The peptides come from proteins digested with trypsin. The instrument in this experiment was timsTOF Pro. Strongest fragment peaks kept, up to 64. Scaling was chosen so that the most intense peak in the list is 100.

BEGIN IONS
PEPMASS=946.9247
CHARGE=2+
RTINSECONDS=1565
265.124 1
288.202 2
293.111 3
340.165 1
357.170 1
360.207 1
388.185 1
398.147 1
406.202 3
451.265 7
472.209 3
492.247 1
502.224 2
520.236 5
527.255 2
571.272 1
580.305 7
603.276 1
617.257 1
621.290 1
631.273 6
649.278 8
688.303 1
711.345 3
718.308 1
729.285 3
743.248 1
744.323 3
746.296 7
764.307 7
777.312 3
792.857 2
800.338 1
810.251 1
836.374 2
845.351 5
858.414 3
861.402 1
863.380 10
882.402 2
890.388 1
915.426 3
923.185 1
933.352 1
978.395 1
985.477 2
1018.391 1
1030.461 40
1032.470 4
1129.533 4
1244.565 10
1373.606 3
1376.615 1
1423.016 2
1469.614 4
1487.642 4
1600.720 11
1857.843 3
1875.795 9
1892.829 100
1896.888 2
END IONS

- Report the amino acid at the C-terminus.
  R = arginine.

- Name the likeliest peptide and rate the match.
  EYLNEDVN(+0.98)GFMEYLR
Certainty: confident, 99%

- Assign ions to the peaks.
  parent (1892.83), y8 (1030.46), y13 (1600.72), b7 (863.38), y10 (1244.57), b5 (649.28), b6-H2O (746.30), y4 (580.31), y3 (451.27), b6 (764.31), b5-H2O (631.27), b7-H2O (845.35), b4 (520.24), y12-H2O (1469.61), y9 (1129.53), y12 (1487.64), y6 (858.41), y5 (711.35), b2 (293.11), y7 (915.43), y11 (1373.61), y12^2+ (744.32), b3 (406.20), b4-H2O (502.22), y2 (288.20), y14^2+ (882.40), b8 (978.40), a4 (492.25), b3-H2O (388.19), b9-NH3 (1018.39)